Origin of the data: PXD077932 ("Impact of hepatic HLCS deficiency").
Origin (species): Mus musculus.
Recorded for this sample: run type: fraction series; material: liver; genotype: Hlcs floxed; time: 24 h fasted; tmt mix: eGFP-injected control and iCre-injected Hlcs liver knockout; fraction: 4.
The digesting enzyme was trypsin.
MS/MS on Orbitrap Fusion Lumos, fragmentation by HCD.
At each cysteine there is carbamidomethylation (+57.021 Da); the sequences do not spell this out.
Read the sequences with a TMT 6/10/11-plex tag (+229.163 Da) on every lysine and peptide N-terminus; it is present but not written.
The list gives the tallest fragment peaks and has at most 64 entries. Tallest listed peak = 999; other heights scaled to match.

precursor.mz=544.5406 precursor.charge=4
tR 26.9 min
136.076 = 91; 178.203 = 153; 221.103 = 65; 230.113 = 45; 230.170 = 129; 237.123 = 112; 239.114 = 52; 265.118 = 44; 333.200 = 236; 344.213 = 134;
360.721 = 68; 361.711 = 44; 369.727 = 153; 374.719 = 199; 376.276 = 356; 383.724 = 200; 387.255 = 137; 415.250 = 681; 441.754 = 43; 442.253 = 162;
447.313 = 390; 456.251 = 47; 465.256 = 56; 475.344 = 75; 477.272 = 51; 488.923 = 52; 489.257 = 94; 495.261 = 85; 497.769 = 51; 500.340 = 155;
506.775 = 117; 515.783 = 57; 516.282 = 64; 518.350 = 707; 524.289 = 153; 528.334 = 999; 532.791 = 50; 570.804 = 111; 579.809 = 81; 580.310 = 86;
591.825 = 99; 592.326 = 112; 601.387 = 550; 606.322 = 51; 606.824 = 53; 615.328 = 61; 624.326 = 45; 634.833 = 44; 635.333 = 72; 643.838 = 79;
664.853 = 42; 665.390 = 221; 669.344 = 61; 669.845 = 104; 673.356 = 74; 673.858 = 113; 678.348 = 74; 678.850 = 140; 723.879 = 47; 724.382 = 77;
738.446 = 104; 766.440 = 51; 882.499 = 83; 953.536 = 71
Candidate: NAIHTYTQAGSHM(ox)AAK (0.98)
Modifications: oxidation on M13; Formula: C88[13C]8H153N25[15N]2O28S; Theoretical neutral mass: 2174.1308 Da; Mass error: +1.1 ppm; Explained intensity: 75%; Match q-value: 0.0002; Source protein: Catalase (Cat, P24270); Measured neutral mass: 2174.133 Da; Residues the ladder does not order: S11-M13
Assigned peaks:
528.33	b3
518.35	y3
415.25	b2
601.39	y4-CH4SO
447.31	y2
376.28	y1
333.20	b4++
665.39	b4
383.72	b5++
374.72	b5-H2O++
500.34	a3
387.26	a2
344.21	b1
230.17	intact tag
506.78	b7-H2O++
237.12	int(TY-CO)
570.80	b8-H2O++
738.45	a5
136.08	immonium Y
580.31	b8++ 13C
882.50	y7-CH4SO
579.81	b8++
643.84	b10++
678.35	b11-H2O++
953.54	y8-CH4SO
221.10	int(HT-H2O)
516.28	b7++ 13C
615.33	b9++
515.78	b7++
465.26	b6++
606.82	b9-H2O++ 13C
239.11	int(HT)
606.32	b9-H2O++
766.44	b5
456.25	b6-H2O++
230.11	int(TQ)
634.83	b10-H2O++
265.12	int(TY)